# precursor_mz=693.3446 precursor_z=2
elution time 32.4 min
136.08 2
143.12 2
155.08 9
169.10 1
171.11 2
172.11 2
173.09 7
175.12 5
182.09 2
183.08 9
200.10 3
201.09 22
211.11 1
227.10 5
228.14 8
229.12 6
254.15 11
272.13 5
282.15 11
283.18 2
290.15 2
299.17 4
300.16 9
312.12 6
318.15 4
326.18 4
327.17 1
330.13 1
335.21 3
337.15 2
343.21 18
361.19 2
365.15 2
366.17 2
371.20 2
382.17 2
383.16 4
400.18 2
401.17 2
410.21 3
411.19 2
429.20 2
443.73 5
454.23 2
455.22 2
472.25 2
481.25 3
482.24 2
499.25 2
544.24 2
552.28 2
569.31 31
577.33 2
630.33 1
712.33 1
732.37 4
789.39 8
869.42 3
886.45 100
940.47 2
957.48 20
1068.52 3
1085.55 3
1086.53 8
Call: EAVQAPGYPEPAR at M+1 - 80%; or EAVQ[Deamidated]APGYPEPAR - 10%
The 1 Da shift has two readings: isotope or deamidation.
Protein: Zinc finger protein 843 (ZNF843, Q8N446) | Location: 281-293 | Species: Homo sapiens
What each peak is (first sequence): [(136.08, "imm. Y"), (143.12, "int AV-CO"), (155.08, "int PG"), (169.10, "int AP"), (171.11, "int AV"), (172.11, "int QA-CO"), (173.09, "a2"), (175.12, "y1"), (183.08, "b2-H2O"), (200.10, "int QA"), (201.09, "b2"), (227.10, "int PE"), (228.14, "int VQ"), (282.15, "b3-H2O"), (299.17, "int AVQ"), (300.16, "b3"), (318.15, "int PGY"), (326.18, "y3-NH3"), (343.21, "y3"), (410.21, "b4-H2O"), (411.19, "b4-NH3"), (443.73, "y8²⁺"), (481.25, "b5-H2O"), (499.25, "b5"), (544.24, "int PGYPE"), (552.28, "y5-NH3"), (569.31, "y5"), (732.37, "y6"), (789.39, "y7"), (869.42, "y8-NH3"), (886.45, "y8"), (957.48, "y9"), (1068.52, "y10-NH3"), (1085.55, "y10")]

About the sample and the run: Sample origin: Homo sapiens. Proteins were proteolysed with trypsin. The data were collected using HCD fragmentation.